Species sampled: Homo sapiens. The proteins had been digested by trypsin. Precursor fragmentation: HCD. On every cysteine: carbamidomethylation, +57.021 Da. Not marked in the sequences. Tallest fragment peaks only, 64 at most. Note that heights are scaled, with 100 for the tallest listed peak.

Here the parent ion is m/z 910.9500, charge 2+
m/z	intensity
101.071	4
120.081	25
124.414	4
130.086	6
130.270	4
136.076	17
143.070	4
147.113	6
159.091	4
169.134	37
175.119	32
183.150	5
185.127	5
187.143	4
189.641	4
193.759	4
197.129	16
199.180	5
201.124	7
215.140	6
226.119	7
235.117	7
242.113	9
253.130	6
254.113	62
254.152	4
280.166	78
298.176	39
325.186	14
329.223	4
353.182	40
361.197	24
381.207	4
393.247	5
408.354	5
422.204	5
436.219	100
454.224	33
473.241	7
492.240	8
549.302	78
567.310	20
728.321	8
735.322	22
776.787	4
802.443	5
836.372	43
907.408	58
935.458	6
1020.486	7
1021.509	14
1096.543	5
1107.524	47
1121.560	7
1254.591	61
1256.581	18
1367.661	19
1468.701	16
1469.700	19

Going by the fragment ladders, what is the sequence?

The precursor ion at m/z 910.9500 carries charge 2+, so its neutral mass is 1819.885 Da.

y ladder, read from the C-terminal end, beginning with water plus a proton (19.018):
y1 175.119: +156.101 = R
y2 361.197: +186.078 = W
y3 492.240: +131.043 = M
y5 735.322: +243.082 = a gap (could be D + Q, or E + N, or G + W, in either order)
y6 836.372: +101.050 = T
y7 907.408: +71.036 = A
y8 1020.486: +113.078 = L/I
y9 1107.524: +87.038 = S
y10 1254.591: +147.067 = F
y11 1367.661: +113.070 = L/I
Remaining mass between the last y ion and MH+: 453.23 = a gap, left open

The b series goes from the N-terminus, and its starting value is a proton (1.007):
b? 254.113: +253.106 = a gap, left open
b? 353.182: +99.069 = V
b? 454.224: +101.042 = T
b? 567.310: +113.086 = L/I

From these steps alone: (253.106 Da)VTLFSLAT(243.082 Da)MWR. Mass does not tell L from I, so L stands for either.

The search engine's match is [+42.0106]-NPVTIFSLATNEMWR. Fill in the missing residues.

253.106 Da is [+42.0106]-NP, whose residues add up to 253.106.
243.082 Da is NE, whose residues add up to 243.086.
The whole peptide comes to 1819.893 Da, against 1819.885 measured.

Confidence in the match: firm, 99%
Ion assignments: 175.119 y1, 361.197 y2, 492.240 y3, 735.322 y5, 836.372 y6, 907.408 y7, 1020.486 y8, 1107.524 y9, 1254.591 y10, 1367.661 y11, 254.113 b2, 353.182 b3, 454.224 b4, 567.310 b5, 436.219 b4-H2O, 549.302 b5-H2O, 226.119 a2, 325.186 a3, 169.134 int PV-CO, 185.127 int LA, 187.143 int TI-CO, 197.129 int PV, 201.124 int VT, 215.140 int TI, 280.166 int PVT-H2O, 298.176 int PVT, 120.081 imm(F), 159.091 imm(W)